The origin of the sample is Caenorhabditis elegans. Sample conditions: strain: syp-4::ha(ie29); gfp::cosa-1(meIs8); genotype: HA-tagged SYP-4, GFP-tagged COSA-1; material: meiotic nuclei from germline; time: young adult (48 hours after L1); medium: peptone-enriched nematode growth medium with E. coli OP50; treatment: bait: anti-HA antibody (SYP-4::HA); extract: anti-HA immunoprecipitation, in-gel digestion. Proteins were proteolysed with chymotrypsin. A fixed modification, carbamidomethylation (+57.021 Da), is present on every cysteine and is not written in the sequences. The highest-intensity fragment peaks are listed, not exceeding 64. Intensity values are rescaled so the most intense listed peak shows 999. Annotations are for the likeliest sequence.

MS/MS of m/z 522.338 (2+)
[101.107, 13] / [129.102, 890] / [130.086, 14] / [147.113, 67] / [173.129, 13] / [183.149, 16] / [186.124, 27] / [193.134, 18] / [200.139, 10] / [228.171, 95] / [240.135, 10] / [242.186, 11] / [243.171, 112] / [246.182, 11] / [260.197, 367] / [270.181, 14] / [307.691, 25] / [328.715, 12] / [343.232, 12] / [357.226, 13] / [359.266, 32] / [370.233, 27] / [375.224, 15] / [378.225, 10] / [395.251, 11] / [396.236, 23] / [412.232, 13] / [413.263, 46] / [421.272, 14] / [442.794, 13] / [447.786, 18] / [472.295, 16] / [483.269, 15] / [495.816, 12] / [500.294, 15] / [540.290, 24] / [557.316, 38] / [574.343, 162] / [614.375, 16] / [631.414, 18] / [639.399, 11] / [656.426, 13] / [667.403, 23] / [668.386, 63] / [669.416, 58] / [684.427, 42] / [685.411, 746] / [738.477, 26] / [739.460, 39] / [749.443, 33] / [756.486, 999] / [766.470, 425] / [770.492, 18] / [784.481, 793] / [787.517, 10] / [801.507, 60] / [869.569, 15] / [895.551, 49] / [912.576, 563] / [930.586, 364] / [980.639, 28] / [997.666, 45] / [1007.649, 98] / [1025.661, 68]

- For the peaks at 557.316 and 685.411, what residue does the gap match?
  Between the peaks lies a gap of 128.095, matching lysine (K), for which the residue mass is 128.095.

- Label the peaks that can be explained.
  756.49 is a8, 784.48 is b8, 685.41 is b7, 912.58 is b9, 766.47 is b8-H2O, 260.20 is y2, 243.17 is y2-NH3, 228.17 is internal KV, 668.39 is b7-NH3, 895.55 is b9-NH3, 413.26 is b4, 557.32 is b6, 359.27 is y3, 186.12 is internal GK, 540.29 is b6-NH3, 667.40 is b7-H2O, 396.24 is b4-NH3, 770.49 is y7-NH3, 447.79 is b9-H2O²⁺, 631.41 is y6, 500.29 is b5, 483.27 is b5-NH3, 101.11 is immonium K, 242.19 is y2-H2O, 395.25 is b4-H2O, 240.14 is b3-NH3, 787.52 is y7

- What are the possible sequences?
  #1 AGKRSGKVKL - secure

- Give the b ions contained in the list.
  b4, b5, b6, b7, b8 and b9.